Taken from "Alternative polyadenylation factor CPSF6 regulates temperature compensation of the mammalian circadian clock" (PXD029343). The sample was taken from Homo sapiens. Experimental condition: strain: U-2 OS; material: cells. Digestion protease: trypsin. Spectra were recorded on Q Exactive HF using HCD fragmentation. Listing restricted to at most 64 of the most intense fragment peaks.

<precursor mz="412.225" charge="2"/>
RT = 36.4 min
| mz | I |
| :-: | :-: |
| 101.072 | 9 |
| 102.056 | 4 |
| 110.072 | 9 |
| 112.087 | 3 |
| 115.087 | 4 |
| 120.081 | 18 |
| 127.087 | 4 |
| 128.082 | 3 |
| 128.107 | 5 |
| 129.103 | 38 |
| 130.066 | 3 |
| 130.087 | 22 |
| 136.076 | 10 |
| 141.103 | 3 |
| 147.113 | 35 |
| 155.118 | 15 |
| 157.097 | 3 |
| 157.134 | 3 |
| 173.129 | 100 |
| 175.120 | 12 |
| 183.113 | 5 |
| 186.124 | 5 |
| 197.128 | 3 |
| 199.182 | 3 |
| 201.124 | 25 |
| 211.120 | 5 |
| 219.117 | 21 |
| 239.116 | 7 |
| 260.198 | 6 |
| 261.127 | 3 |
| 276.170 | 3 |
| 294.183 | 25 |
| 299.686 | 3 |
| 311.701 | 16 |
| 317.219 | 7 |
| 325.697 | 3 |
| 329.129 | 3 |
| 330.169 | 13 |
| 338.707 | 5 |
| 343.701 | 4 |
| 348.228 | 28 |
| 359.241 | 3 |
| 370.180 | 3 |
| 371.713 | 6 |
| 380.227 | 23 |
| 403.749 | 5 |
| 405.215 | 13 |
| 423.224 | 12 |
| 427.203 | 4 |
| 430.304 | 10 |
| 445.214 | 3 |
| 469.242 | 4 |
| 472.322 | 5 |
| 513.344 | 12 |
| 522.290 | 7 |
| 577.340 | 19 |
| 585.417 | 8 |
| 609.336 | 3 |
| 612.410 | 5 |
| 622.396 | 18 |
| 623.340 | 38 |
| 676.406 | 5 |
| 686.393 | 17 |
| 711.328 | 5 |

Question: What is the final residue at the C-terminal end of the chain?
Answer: Lysine, symbol K.

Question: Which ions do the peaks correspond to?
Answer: y1 = 147.113, y2 = 260.198, y3 = 317.219, y4 = 430.304, y5 = 577.340, y6 = 676.406, y6^2+ = 338.707, y1-H2O = 129.103, y1-NH3 = 130.087, y5-CH4SO = 513.344, y6-CH4SO = 612.410, b2-CH4SO = 183.113, a2 = 219.117, precursor-CH4SO^2+ = 380.227

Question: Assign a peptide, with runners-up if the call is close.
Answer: M(+15.99)VM(+15.99)LGLK - high, 99%

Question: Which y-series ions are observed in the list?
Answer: y1, y2, y3, y4, y5 and y6.

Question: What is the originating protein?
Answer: Valine--tRNA ligase (VARS1, P26640), residues 833 to 839.